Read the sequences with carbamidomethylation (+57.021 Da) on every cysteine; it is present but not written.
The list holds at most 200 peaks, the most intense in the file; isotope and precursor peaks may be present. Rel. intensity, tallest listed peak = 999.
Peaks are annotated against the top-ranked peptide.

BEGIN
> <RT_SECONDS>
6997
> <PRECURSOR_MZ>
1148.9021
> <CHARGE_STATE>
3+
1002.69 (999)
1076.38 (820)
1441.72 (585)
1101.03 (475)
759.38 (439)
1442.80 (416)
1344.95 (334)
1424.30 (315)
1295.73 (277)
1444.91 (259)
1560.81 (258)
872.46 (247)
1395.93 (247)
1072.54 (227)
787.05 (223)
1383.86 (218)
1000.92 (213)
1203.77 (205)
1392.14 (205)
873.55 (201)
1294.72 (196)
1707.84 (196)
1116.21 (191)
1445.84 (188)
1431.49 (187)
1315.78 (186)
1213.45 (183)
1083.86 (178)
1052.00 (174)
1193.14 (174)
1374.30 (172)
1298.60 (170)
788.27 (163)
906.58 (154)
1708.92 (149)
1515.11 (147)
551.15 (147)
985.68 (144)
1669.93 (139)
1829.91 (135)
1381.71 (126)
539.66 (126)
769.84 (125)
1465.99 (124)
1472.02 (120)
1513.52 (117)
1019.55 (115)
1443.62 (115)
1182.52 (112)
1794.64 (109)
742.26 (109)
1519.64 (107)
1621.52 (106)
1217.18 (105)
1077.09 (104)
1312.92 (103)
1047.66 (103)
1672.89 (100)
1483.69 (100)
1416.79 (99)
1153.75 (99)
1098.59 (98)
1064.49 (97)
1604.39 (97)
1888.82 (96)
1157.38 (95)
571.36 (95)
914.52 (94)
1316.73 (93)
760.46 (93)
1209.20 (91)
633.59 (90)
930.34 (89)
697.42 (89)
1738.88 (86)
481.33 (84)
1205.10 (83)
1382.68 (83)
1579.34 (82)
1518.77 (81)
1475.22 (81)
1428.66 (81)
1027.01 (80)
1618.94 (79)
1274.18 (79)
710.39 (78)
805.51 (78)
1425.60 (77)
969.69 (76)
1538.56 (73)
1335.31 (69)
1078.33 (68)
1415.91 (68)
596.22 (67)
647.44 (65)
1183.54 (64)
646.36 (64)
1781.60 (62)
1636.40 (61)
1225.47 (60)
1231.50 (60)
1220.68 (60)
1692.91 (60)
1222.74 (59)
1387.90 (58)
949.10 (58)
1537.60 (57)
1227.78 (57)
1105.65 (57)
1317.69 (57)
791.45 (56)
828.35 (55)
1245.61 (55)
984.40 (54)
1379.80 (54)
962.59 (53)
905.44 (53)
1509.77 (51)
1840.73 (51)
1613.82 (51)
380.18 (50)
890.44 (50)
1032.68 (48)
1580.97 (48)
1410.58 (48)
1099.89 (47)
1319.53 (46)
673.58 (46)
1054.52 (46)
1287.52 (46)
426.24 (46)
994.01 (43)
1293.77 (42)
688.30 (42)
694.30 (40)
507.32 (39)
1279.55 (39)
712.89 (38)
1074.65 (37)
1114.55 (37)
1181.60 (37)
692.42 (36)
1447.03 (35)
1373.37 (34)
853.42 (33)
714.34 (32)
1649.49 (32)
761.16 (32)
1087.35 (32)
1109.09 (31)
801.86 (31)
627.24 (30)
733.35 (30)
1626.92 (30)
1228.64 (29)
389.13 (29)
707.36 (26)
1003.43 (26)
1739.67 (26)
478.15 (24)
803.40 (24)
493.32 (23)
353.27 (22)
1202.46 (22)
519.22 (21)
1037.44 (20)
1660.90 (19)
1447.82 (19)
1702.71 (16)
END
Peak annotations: {"646.36": "y5", "759.38": "y6", "380.18": "y6(2+)", "872.46": "y7", "985.68": "y8", "493.32": "y8(2+)", "1072.54": "y9", "1315.78": "y11", "1002.69": "y17(2+)", "1076.38": "y18(2+)", "1580.97": "y26(2+)", "1181.60": "b9", "1294.72": "b10", "1441.72": "b11", "769.84": "b12(2+)", "1738.88": "b14", "1000.92": "b16(2+)", "1579.34": "b26(2+)", "853.42": "b7-H2O", "760.46": "y6+i", "1316.73": "y11+i", "1442.80": "b11+i"}
Peptide call: (+27.99)-QKDVDKEFYLFPTVFDENESLLLEDNIR 75%; else QK(+27.99)DVDKEFYLFPTVFDENESLLLEDNIR 5%; else anything else 20%
Too few site-determining ions to place the modification firmly.

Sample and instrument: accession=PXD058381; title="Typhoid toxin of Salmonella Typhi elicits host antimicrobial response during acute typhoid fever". Sample origin: Homo sapiens. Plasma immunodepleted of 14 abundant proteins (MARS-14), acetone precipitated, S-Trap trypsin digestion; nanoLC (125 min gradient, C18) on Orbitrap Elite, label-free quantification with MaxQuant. Sample conditions: material: blood plasma, immunodepleted of 14 abundant proteins. The enzyme used for digestion was trypsin. How were the spectra acquired? On LTQ Orbitrap Elite, using CID. Fragments were measured at unit resolution, so match them within 0.5 m/z.